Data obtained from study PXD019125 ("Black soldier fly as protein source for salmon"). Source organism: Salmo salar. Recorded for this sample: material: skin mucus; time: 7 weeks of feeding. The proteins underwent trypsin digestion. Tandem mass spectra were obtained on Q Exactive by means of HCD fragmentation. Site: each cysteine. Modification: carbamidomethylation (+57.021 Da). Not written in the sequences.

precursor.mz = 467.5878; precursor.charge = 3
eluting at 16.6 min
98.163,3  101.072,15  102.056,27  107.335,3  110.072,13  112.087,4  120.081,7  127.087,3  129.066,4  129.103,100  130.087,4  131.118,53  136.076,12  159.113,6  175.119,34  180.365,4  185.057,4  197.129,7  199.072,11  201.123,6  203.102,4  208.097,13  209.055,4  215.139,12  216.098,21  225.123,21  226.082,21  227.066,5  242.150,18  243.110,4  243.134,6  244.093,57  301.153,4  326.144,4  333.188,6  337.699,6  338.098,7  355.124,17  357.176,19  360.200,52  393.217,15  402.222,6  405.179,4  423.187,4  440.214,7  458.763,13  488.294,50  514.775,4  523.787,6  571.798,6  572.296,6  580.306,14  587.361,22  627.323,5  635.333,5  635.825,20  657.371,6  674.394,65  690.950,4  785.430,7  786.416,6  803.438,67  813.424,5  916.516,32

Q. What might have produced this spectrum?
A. LQNEIESVKGQR, confident

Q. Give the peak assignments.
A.
175.119  y(1)
360.200  y(3)
488.294  y(4)
587.361  y(5)
674.394  y(6)
337.699  y(6)++
803.438  y(7)
402.222  y(7)++
916.516  y(8)
458.763  y(8)++
580.306  y(10)++
242.150  b(2)
657.371  y(6)-NH3
785.430  y(7)-H2O
786.416  y(7)-NH3
393.217  y(7)-H2O++
514.775  y(9)-NH3++
571.798  y(10)-NH3++
635.333  y(11)-H2O++
635.825  y(11)-NH3++
225.123  b(2)-NH3
215.139  internal EI-CO
216.098  internal NE-CO
226.082  internal NE-H2O
243.110  internal QN
243.134  internal EI
244.093  internal NE
357.176  internal NEI
101.072  immonium Q
102.056  immonium E
112.087  immonium R-NH3
572.296  y(10)-NH3++ 13C

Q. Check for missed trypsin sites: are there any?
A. The sequence shows 1: after K9.

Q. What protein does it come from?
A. Keratin, type II cytoskeletal 8 (LOC106565226, A0A1S3L9R8), residues 356 to 367.

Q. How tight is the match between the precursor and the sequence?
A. m/z (calc) = 467.5879; error = -0.3 ppm.